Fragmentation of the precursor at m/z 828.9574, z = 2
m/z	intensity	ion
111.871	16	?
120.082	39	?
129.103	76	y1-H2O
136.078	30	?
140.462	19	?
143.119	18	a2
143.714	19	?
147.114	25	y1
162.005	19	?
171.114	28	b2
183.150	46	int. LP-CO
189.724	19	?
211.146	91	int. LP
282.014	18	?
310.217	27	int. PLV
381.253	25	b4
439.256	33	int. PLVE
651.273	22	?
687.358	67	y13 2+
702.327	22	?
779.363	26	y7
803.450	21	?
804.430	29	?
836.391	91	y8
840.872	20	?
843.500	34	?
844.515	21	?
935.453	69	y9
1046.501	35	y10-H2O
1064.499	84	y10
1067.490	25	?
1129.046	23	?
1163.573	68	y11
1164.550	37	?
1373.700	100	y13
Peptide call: GLLPLVEVGGEMDLSK
Match confidence: 99%
Modifications: none
Elemental formula: C73H125N17O24S
Calculated mass: 1655.8804 Da
Precursor error: +12.0 ppm
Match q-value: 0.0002
Protein: Phosphoenolpyruvate synthase (C3Y92_12885, A0A4P6HLI7)

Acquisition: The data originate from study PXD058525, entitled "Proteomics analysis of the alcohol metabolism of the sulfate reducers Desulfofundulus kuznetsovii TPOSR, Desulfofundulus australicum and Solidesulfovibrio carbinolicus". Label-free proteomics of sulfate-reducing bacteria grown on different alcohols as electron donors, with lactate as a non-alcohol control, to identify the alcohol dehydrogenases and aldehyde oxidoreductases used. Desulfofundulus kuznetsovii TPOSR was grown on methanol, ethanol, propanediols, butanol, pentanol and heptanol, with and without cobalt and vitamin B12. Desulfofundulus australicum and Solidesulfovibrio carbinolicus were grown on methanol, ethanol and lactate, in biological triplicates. The digestion used trypsin. The instrument was Orbitrap Exploris 480, and the fragmentation method was HCD.